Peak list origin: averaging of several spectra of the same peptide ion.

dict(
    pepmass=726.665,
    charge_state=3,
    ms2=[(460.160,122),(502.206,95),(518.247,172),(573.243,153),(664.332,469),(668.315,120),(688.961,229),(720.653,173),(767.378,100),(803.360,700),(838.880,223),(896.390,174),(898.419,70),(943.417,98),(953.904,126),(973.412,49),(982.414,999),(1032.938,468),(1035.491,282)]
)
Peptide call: ITGDDAPGETWHMVFSTEGK - 99%
Modified residues: none | Formula: C95H140N24O33S | Monoisotopic mass: 2176.9735 Da | Share of listed intensity explained: 80% | Cleavages seen: 10 of 19
Peak labels: 982.414 -> y18^2 | 803.360 -> y14^2 | 1032.938 -> y19^2 | 688.961 -> y19^3 | 838.880 -> y15^2 | 896.390 -> y16^2 | 720.653 -> precursor-H2O^3 | 518.247 -> y9^2 | 573.243 -> b6 | 953.904 -> y17^2 | 668.315 -> y6 | 767.378 -> y7 | 502.206 -> b5 | 898.419 -> y8 | 973.412 -> y18-H2O^2

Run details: The sample under study is from Zea mays. Ion dissociation was performed by CID.